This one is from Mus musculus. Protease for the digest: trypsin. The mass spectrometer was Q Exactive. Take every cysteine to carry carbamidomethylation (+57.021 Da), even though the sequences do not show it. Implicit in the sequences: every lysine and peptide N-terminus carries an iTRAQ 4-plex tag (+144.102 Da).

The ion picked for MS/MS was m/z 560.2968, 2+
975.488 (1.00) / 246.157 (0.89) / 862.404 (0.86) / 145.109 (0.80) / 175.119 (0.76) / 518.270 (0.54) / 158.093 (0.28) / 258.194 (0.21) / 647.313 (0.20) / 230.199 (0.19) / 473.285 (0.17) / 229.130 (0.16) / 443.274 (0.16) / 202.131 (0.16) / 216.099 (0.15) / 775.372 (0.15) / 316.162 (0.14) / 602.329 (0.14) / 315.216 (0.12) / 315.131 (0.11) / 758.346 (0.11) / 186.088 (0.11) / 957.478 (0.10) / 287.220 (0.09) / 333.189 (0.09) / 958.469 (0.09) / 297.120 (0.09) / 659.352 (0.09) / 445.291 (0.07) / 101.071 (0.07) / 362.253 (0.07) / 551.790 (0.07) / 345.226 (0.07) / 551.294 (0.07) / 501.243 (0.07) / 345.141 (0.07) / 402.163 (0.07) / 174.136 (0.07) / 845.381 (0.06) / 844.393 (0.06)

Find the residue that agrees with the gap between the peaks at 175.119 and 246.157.
A difference of 71.038 is observed; it matches alanine (A), residue mass 71.037.

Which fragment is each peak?
y1 +R: 175.119
y2 +A: 246.157
y3 +S: 333.189
y5 +GQ: 518.270
y6 +E: 647.313
y7 +Q: 775.372
y8 +S: 862.404
b1 +L: 258.194
b2 +S: 345.226
b3 +Q: 473.285
b4 +E: 602.329
b5 +G: 659.352
y1-NH3: 158.093
y2-NH3: 229.130
y3-NH3: 316.162
y5-NH3: 501.243
y7-NH3: 758.346
y8-H2O: 844.393
y8-NH3: 845.381
a1: 230.199
a3: 445.291
precursor-H2O^2: 551.294
precursor-NH3^2: 551.790
GQ internal: 186.088
SQ internal: 216.099
QEG-H2O internal: 297.120
QEG internal: 315.131
SQE internal: 345.141
SQEG internal: 402.163
immonium Q: 101.071
cleaved tag: 145.109

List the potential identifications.
LSQEGQSAR
Estimated confidence: 0.99
Lower-ranked matches: -

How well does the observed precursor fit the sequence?
Taking 560.2974 as the calculated m/z, the error equals -1.0 ppm.

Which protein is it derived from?
Zonadhesin (Zan, O88799), residues 434 to 442; it is shared, with other genes numbering 1.

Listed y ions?
y1, y2, y3, y5, y6, y7 and y8.